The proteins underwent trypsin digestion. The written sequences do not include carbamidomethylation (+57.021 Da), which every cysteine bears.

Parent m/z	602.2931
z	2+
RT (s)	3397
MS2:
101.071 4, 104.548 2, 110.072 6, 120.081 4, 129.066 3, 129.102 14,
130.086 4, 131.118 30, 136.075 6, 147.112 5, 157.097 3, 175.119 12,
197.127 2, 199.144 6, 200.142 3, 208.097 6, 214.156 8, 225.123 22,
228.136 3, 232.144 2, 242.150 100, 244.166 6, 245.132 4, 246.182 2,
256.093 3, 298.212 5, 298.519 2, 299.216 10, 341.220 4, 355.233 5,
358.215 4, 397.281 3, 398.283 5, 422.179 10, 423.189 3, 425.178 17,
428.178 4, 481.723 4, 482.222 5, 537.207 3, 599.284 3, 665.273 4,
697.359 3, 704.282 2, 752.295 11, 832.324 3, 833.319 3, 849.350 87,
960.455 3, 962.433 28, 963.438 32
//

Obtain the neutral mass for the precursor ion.
It is 1202.572 Da, since (m/z − 1.00728) × 2 gives that value.

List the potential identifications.
LQLPSQDCSR
Probability correct: 99%

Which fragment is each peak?
101.071 imm. Q, 175.119 y1, 214.156 a2, 225.123 b2-NH3, 242.150 b2, 355.233 b3, 422.179 y3, 425.178 y7^2, 428.178 PSQD internal, 481.723 y8^2, 482.222 y8^2+i, 537.207 y4, 752.295 y6, 832.324 y7-NH3, 849.350 y7, 962.433 y8, 963.438 y8+i

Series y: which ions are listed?
y1, y3, y4, y6, y7 and y8.

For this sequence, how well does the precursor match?
Theoretical m/z = 602.2930, thus error = +0.2 ppm.

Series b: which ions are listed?
b2 and b3.

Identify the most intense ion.
Assignment for m/z 242.150: b2, i.e. the first 2 residues (LQ), charge 1+.